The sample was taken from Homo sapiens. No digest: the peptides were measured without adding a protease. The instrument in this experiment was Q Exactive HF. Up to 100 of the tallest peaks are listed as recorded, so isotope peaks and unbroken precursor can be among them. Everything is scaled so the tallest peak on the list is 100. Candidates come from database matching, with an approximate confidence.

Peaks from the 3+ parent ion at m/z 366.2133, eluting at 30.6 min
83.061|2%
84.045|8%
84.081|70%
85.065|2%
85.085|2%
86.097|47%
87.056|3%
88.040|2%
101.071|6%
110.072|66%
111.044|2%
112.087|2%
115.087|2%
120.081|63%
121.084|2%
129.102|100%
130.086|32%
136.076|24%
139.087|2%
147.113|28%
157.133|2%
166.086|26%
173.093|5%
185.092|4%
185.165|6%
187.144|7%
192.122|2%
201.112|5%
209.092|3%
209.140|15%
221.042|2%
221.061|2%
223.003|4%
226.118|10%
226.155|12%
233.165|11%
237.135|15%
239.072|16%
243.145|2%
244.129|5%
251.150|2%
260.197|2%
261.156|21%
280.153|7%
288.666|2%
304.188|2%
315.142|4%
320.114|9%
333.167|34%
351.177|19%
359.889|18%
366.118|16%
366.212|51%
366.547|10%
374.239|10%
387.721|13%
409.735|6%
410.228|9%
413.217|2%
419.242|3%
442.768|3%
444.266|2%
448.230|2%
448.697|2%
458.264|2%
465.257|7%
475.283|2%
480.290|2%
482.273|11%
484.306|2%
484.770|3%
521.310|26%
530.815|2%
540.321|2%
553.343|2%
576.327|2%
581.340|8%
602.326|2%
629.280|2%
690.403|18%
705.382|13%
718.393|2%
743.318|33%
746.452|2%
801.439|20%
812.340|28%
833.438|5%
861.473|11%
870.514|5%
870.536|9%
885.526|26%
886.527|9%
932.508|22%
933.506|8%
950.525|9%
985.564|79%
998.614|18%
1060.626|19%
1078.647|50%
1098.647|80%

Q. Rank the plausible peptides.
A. HVNPKFLNK, 0.99

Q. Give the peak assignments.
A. 129.102: y1-H2O; 84.081: imm(K-NH3); 110.072: imm(H); 120.081: imm(F); 366.212: precursor^3+; 86.097: imm(L/I); 333.167: b3-H2O; 130.086: y1-NH3; 147.113: y1; 521.310: y4; 932.508: b8-H2O; 261.156: y2; 351.177: b3; 209.140: a2; 237.135: b2; 705.382: b6-H2O; 366.547: precursor^3+ M+1; 374.239: y3; 950.525: b8; 410.228: b7-NH3^2+; 933.506: b8-H2O M+1; 280.153: b5-NH3^2+; 409.735: b7-H2O^2+; 244.129: y2-NH3; 87.056: imm(N); 746.452: y6; 85.085: imm(K-NH3) M+1; 448.230: b4; 243.145: y2-H2O; 121.084: imm(F) M+1; 576.327: b5; 288.666: b5^2+; 480.290: y8^2+

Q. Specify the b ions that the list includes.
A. b2, b3, b4, b5 and b8.

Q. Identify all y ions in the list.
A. y1, y2, y3, y4, y6 and y8.

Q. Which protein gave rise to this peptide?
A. Pre-mRNA cleavage complex 2 protein Pcf11 (PCF11, O94913), residues 160 to 168.

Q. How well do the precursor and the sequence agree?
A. Computed m/z 366.2136, giving -0.8 ppm error.